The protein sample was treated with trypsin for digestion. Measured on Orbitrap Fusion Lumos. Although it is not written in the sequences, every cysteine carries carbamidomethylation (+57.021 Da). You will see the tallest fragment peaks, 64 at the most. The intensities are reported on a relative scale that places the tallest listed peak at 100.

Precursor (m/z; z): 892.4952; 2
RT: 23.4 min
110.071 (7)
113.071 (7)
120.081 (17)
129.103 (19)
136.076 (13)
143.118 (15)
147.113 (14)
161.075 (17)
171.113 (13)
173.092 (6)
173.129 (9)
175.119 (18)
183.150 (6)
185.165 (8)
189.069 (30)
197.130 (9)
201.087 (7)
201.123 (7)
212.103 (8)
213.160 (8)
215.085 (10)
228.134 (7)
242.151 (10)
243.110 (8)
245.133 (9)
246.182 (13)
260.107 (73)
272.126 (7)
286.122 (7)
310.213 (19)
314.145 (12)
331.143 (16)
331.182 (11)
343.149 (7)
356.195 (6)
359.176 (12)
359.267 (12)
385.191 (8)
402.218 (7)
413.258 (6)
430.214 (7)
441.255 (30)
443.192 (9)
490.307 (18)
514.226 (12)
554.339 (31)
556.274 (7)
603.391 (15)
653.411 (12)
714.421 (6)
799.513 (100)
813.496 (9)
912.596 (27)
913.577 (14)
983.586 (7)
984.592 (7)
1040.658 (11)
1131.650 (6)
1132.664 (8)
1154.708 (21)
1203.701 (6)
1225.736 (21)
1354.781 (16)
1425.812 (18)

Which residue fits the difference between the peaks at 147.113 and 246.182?
The peaks are 99.069 apart, matching valine (V) with residue mass 99.068.

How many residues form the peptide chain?
The peptide has 17 residues.

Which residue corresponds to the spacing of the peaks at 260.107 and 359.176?
The interval measures 99.069 and matches valine (V), residue mass 99.068.

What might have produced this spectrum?
GMAVAEANQIPVLMIVK
Confidence: near certain, 99%

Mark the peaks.
799.513: y(7), 260.107: b(3), 554.339: int(PVLMI), 189.069: b(2), 441.255: int(PVLM), 912.596: y(8), 1225.736: y(11), 1154.708: y(10), 310.213: int(IPV), 129.103: y(1)-H2O, 490.307: y(4), 1425.812: y(13), 161.075: a(2), 1354.781: y(12), 603.391: y(5), 143.118: int(AV-CO), 147.113: y(1), 246.182: y(2), 171.113: int(AV), 359.176: b(4), 653.411: int(PVLMIV), 359.267: y(3), 314.145: int(ANQ), 331.182: a(4), 1040.658: y(9), 242.151: int(QI), 197.130: int(PV), 443.192: int(EANQ), 245.133: int(LM), 243.110: int(NQ), 185.165: int(VL-CO), 213.160: int(VL), 201.087: int(AE), 402.218: a(5), 272.126: int(AEA), 430.214: b(5), 173.092: int(AE-CO), 356.195: int(NQI)

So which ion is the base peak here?
Ion: y(7). m/z: 799.513. Corresponds to the last 7 residues (PVLMIVK), charge 1+.

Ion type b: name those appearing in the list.
b2, b3, b4 and b5.

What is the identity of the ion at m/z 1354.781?
Identity of m/z 1354.781: y(12) - the last 12 residues (EANQIPVLMIVK), charge 1+.